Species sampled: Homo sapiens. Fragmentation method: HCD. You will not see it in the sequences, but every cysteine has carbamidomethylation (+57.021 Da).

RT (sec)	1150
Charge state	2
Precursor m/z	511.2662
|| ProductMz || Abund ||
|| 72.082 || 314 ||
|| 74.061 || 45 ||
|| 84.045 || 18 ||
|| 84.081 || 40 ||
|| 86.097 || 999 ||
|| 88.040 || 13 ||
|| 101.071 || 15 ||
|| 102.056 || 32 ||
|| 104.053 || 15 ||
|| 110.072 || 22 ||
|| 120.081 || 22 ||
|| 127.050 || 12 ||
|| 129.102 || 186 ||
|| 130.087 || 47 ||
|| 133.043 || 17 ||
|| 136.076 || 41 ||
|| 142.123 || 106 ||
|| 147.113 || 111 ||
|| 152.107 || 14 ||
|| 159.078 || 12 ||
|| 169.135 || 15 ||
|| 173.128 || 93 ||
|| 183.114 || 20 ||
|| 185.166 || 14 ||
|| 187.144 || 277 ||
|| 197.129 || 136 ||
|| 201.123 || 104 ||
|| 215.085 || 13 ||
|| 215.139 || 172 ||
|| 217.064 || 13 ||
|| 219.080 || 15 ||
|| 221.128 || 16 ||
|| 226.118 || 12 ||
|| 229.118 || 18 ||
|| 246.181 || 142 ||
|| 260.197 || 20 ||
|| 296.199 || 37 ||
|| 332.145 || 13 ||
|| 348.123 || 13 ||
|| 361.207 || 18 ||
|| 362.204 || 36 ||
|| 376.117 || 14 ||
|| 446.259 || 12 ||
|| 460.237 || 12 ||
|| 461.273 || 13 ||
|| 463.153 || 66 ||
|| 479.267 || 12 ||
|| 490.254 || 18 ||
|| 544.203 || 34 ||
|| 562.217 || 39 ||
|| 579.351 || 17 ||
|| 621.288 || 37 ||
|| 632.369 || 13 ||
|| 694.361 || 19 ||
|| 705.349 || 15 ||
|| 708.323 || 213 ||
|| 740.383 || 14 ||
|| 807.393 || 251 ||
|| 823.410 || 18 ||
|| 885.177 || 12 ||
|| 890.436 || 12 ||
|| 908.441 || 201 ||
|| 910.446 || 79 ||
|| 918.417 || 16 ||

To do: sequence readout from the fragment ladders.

Precursor at m/z 511.2662 and 2+, hence neutral mass 1020.518 Da.

y series, reading in from the C-terminus, initial value water plus a proton (19.018):
y1 147.113: +128.095 = K
y2 246.181: +99.068 = V
y3 361.207: +115.026 = D
y4 490.254: +129.047 = E
y5 621.288: +131.034 = M
y6 708.323: +87.035 = S
y7 807.393: +99.070 = V
y8 908.441: +101.048 = T
End of the y ladder to MH+: 113.08 = L/I

The peptide matched here is ITVSMEDVK; its mass is calculated as 1020.516 Da. Caveat: nothing in these steps tells L from I.

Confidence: almost certain, 99%
Peak labels: 147.11 is y1, 246.18 is y2, 361.21 is y3, 490.25 is y4, 621.29 is y5, 708.32 is y6, 807.39 is y7, 908.44 is y8, 215.14 is b2, 129.10 is y1-H2O, 130.09 is y1-NH3, 890.44 is y8-H2O, 197.13 is b2-H2O, 296.20 is b3-H2O, 187.14 is a2, 173.13 is internal TV-CO, 183.11 is internal TV-H2O, 201.12 is internal TV, 219.08 is internal SM, 348.12 is internal SME, 376.12 is internal MED, 463.15 is internal SMED, 72.08 is imm V, 74.06 is imm T, 84.05 is imm E-H2O, 84.08 is imm K-NH3, 86.10 is imm L/I, 88.04 is imm D, 102.06 is imm E, 104.05 is imm M